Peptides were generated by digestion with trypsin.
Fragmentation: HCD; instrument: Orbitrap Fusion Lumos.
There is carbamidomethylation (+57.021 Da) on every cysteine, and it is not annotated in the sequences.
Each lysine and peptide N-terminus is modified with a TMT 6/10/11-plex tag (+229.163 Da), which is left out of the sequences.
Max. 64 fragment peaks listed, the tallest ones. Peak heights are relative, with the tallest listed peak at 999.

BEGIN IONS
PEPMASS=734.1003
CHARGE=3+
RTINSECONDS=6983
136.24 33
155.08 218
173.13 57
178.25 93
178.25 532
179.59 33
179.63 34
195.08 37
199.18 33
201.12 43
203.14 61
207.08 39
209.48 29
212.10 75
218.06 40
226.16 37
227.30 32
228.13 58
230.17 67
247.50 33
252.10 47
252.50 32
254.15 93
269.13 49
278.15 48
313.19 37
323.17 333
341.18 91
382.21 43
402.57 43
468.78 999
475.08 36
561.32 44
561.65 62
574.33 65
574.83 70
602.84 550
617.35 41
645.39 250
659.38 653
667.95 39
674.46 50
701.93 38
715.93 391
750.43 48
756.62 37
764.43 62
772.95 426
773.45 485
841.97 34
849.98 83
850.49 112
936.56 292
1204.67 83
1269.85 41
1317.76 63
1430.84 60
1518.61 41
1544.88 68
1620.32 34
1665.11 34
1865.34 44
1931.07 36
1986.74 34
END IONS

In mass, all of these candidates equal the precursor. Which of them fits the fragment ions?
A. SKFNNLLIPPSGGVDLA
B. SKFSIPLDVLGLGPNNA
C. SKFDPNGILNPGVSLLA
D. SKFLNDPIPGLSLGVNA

Candidate C, SKFDPNGILNPGVSLLA.

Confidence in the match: almost certain
Interpreted peaks: int. PG 155.08, int. SL-CO 173.13, int. SL 201.12, y2 203.14, int. PN 212.10, int. LN 228.13, whole tag 230.17, int. PGV 254.15, int. PNG 269.13, int. PGVS 341.18, int. PNGI 382.21, b4 2+ 468.78, b6 2+ 574.33, b6 2+ 13C 574.83, b7 2+ 602.84, b8 2+ 659.38, b2 674.46, b9 2+ 715.93, b10-NH3 2+ 764.43, b10 2+ 772.95, b10 2+ 13C 773.45, b12 2+ 849.98, b12 2+ 13C 850.49, b4 936.56, b7 1204.67, b8 1317.76, b9 1430.84, b10 1544.88